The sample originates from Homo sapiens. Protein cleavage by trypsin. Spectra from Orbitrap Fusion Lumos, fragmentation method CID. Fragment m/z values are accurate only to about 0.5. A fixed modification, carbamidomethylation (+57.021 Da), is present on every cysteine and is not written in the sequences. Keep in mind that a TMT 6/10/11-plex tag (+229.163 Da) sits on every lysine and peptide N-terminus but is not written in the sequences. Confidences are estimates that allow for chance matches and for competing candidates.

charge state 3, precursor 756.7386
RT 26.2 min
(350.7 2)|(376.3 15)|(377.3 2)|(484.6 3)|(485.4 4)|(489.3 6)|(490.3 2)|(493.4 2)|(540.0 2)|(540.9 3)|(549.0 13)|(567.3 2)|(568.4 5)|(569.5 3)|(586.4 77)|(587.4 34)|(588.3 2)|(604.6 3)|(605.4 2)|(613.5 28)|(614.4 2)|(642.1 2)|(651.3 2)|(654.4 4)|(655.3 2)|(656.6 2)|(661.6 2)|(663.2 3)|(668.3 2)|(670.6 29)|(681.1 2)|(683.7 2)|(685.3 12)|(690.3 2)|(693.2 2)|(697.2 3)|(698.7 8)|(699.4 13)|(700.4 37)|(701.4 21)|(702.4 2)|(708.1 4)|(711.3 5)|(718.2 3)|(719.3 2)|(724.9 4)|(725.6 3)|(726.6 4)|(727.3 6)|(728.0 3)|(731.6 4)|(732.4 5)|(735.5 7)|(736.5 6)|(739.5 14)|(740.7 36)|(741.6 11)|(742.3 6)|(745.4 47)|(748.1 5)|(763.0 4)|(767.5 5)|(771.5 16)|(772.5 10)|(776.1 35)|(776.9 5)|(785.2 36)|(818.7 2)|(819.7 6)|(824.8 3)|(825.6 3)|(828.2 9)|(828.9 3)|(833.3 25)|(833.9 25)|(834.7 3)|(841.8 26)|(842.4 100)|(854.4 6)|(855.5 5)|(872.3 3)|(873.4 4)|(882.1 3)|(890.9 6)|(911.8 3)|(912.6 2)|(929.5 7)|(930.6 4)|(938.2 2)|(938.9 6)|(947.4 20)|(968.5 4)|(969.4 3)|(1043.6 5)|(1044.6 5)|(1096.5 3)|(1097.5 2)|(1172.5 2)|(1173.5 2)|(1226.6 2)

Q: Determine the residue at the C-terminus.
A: K (lysine).

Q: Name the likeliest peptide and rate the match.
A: AEHSSINQENGTANPIK 99%

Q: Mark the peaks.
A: 376.3 (y(1)), 489.3 (y(2)), 586.4 (y(3)), 700.4 (y(4)), 771.5 (y(5)), 929.5 (y(7)), 1043.6 (y(8)), 567.3 (b(3)), 654.4 (b(4)), 854.4 (b(6)), 968.5 (b(7)), 1096.5 (b(8)), 549.0 (b(8)^2+), 613.5 (b(9)^2+), 670.6 (b(10)^2+), 785.2 (b(13)^2+), 841.8 (b(14)^2+), 947.4 (b(16)^2+), 568.4 (y(3)-18), 740.7 (b(12)-18^2+), 776.1 (b(13)-18^2+), 377.3 (y(1) 13C), 490.3 (y(2) 13C), 587.4 (y(3) 13C), 655.3 (b(4) 13C), 701.4 (y(4) 13C), 772.5 (y(5) 13C), 930.6 (y(7) 13C), 1097.5 (b(8) 13C)

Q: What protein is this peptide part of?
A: BMP-2-inducible protein kinase (BMP2K, Q9NSY1), residues 694 to 710.

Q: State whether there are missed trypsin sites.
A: Zero missed sites.

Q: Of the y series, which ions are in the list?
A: y1, y2, y3, y4, y5, y7 and y8.